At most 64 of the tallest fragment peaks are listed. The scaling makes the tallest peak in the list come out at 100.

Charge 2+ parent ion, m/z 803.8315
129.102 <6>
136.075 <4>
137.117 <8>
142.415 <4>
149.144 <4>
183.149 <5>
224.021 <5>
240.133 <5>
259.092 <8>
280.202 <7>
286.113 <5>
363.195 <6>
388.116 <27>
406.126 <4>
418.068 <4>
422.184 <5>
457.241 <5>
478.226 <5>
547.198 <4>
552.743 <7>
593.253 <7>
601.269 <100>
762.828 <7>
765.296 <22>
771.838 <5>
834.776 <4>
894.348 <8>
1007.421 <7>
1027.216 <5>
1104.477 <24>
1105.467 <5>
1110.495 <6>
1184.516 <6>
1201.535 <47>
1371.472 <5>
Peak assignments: 363.20 [y3], 478.23 [y4], 593.25 [y5], 765.30 [y7], 894.35 [y8], 1007.42 [y9], 1104.48 [y10], 552.74 [y10(2+)], 1201.54 [y11], 601.27 [y11(2+)], 259.09 [b2], 406.13 [b3], 1184.52 [y11-NH3], 388.12 [b3-H2O]
Possible identities:
- EEM(+15.99)PPLEGDDDTSR | high, 99%
Calculated mass: 1605.6464 Da
Mass error: +1.2 ppm
Bond coverage: 9 of 13
Order taken from the database: G8-D9, T12-R14

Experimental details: The sample was obtained from Homo sapiens. Acquired with HCD fragmentation.